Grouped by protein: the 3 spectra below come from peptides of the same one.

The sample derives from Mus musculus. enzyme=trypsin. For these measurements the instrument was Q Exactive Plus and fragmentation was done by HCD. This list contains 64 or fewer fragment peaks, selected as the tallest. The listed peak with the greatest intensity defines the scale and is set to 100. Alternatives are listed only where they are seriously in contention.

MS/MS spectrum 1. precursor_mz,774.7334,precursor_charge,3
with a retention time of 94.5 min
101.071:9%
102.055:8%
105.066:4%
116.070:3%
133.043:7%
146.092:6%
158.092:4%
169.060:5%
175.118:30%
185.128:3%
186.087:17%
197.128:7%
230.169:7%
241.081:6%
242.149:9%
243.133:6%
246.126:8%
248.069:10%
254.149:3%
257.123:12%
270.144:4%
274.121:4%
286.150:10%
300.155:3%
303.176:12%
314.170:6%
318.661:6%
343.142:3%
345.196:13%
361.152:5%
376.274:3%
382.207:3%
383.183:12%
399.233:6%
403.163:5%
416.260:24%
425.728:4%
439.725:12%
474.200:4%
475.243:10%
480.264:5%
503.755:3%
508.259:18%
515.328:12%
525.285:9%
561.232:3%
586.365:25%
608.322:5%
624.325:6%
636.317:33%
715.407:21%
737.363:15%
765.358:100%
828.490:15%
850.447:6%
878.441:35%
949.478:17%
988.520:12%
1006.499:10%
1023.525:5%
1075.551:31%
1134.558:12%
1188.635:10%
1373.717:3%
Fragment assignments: 175.118: y1, 303.176: y2, 416.260: y3, 515.328: y4, 586.365: y5, 715.407: y6, 828.490: y7, 988.520: y8, 1075.551: y9, 1188.635: y10, 1373.717: y12, 345.196: b1, 508.259: b2, 636.317: b3, 765.358: b4, 878.441: b5, 949.478: b6, 1006.499: b7, 1134.558: b8, 158.092: y1-17, 286.150: y2-17, 399.233: y3-17, 480.264: a2, 608.322: a3, 737.363: a4, 850.447: a5, 185.128: IA internal, 186.087: GQ internal, 242.149: QL internal, 243.133: EI internal, 246.126: C[Carbamidomethyl]L-28 internal, 248.069: SC[Carbamidomethyl] internal, 257.123: AGQ internal, 274.121: C[Carbamidomethyl]L internal, 300.155: EAV internal, 314.170: EIA internal, 343.142: LSC[Carbamidomethyl]-18 internal, 361.152: LSC[Carbamidomethyl] internal, 403.163: C[Carbamidomethyl]LE internal, 474.200: C[Carbamidomethyl]LEA internal, 101.071: imm. Q, 102.055: imm. E, 133.043: imm. C(cam), 230.169: cleaved tag
Possible identities:
- [TMT6plex]-DYQEIAGQLSC[Carbamidomethyl]LEAVLQR - 99%

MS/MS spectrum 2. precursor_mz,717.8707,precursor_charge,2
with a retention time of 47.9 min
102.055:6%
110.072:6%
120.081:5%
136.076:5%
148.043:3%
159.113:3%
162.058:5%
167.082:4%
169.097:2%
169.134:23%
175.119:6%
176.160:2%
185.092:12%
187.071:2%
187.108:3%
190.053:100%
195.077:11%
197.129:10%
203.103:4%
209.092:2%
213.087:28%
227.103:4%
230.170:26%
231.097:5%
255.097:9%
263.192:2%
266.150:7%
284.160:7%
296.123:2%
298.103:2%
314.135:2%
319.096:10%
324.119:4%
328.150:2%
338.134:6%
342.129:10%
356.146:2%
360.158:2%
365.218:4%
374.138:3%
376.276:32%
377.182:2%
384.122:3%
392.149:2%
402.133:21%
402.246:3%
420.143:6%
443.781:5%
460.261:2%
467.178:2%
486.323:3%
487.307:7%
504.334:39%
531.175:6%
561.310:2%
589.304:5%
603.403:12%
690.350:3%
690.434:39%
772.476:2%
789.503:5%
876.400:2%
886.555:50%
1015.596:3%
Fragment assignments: 376.276: y1, 504.334: y2, 603.403: y3, 690.434: y4, 789.503: y5, 886.555: y6, 443.781: y6^2+, 1015.596: y7, 190.053: b1, 319.096: b2, 420.143: b3, 486.323: y2-18, 487.307: y2-17, 772.476: y5-17, 255.097: b2-64, 356.146: b3-64, 402.133: b3-18, 531.175: b4-18, 162.058: a1, 392.149: a3, 159.113: VS-28 internal, 169.097: VS-18 internal, 169.134: PV-28 internal, 187.108: VS internal, 197.129: PV internal, 203.103: ET-28 internal, 209.092: EP-18 internal, 213.087: ET-18 internal, 227.103: EP internal, 231.097: ET internal, 266.150: PVS-18 internal, 284.160: PVS internal, 328.150: TEP internal, 102.055: imm. E, 230.170: cleaved tag
Possible identities:
- [Acetyl]-M[Oxidation]ETEPVSVQK[TMT6plex] - 99%

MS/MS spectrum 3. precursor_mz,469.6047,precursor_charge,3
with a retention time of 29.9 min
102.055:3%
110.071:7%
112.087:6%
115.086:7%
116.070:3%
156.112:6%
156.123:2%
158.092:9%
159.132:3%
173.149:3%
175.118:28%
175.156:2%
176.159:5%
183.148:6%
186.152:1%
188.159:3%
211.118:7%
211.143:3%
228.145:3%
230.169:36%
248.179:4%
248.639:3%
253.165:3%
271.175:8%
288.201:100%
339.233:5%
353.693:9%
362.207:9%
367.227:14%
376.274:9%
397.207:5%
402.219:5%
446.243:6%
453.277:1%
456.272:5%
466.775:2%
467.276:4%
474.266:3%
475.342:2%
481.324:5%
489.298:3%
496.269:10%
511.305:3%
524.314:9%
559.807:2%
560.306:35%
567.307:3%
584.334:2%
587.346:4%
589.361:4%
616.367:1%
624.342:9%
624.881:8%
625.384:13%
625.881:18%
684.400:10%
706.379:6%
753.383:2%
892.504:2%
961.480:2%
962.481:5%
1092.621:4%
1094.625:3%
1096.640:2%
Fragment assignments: 175.118: y1, 288.201: y2, 474.266: y4, 587.346: y5, 684.400: y6, 456.272: y8^2+, 367.227: b1, 496.269: b2, 248.639: b2^2+, 567.307: b3, 362.207: b4^2+, 467.276: b6^2+, 560.306: b8^2+, 158.092: y1-17, 271.175: y2-17, 706.379: b4-17, 353.693: b4-17^2+, 402.219: b5-17^2+, 339.233: a1, 183.148: PL-28 internal, 211.143: PL internal, 228.145: AR internal, 397.207: PLAD internal, 102.055: imm. E, 110.071: imm. H, 112.087: imm. R-17, 230.169: cleaved tag
Possible identities:
- [TMT6plex]-HEARPLADLR - 99%

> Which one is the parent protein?
Protein PML (Pml, Q60953).

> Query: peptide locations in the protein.
METEPVSVQK (1-10), HEARPLADLR (166-175), DYQEIAGQLSCLEAVLQR (312-329).

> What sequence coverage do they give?
4% of the protein: 38 of 885 residues.